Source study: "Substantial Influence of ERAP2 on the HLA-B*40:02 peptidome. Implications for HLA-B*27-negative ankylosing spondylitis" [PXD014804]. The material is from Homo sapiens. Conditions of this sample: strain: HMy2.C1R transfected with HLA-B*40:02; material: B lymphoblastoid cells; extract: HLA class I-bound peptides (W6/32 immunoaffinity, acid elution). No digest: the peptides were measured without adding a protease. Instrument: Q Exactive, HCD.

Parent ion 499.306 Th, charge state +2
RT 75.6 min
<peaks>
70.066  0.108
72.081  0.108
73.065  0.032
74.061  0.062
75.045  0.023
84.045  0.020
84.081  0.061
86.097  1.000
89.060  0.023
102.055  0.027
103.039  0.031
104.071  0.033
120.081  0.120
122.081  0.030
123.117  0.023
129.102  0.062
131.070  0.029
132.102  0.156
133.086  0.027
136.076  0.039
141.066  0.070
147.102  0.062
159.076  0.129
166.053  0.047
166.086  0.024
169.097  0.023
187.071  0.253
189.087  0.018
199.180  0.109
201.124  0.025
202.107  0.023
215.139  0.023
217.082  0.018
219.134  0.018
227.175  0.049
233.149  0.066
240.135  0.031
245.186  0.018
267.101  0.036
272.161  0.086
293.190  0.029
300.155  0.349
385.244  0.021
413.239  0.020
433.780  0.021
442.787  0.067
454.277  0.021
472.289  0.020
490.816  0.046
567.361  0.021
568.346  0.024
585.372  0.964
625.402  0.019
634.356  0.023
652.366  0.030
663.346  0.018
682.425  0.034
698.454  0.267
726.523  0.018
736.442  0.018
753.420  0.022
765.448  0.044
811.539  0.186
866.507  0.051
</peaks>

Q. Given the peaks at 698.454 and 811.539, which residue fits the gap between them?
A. Gap: 113.085 | Match: leucine or isoleucine (L/I) | Residue mass: 113.084

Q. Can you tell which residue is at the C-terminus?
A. Leucine or isoleucine [L/I].

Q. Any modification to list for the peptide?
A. Negative.

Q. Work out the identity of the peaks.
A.
  132.102 y1 +L
  245.186 y2 +I
  585.372 y5 +PRS
  293.190 y5^2
  698.454 y6 +I
  811.539 y7 +I
  187.071 b2 +GE
  300.155 b3 +I
  413.239 b4 +I
  753.420 b7 +PRS
  866.507 b8 +I
  227.175 y2-H2O
  567.361 y5-H2O
  568.346 y5-NH3
  159.076 a2
  272.161 a3
  385.244 a4
  201.124 int SI
  454.277 int IPRS
  70.066 immonium P
  84.045 immonium E-H2O
  86.097 immonium L/I
  102.055 immonium E

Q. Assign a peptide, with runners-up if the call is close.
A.
  GEIIPRSIL, 95%

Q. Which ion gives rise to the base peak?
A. The peak at m/z 86.097 is the ion immonium L/I, which here means the immonium ion of leucine or isoleucine.